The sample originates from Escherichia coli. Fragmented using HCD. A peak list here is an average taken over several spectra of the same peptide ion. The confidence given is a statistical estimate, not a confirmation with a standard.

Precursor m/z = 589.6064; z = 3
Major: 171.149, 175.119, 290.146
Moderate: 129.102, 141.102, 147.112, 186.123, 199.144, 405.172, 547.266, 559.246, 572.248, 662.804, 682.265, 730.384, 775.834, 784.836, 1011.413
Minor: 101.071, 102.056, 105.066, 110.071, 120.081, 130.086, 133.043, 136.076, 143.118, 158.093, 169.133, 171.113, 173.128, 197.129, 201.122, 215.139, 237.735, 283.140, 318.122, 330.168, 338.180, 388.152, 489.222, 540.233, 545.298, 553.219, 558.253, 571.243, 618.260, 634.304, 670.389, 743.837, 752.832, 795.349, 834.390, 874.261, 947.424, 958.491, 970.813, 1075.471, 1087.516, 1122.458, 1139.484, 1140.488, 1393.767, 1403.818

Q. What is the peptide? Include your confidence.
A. VVEDGKQSELEAM[+15.9949]C[+57.0215]R (confidence 0.99)

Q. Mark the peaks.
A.
101.071	imm(Q)
102.056	imm(E)
133.043	imm(C(cam))
158.093	y1-17
171.149	a2
175.119	y1
199.144	b2
318.122	y2-17
330.168	SEL internal
489.222	y4-64
553.219	y4
618.260	y5-64
662.804	y11(2+)
682.265	y5
752.832	y13-64(2+)
775.834	y13-18(2+)
784.836	y13(2+)
795.349	y6
947.424	y8-64
1075.471	y9-64
1122.458	y9-17
1139.484	y9
1140.488	y9 M+1

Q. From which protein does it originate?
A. Phosphoenolpyruvate carboxylase (ppc, P00864), residues 741 to 755.

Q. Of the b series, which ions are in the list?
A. b2.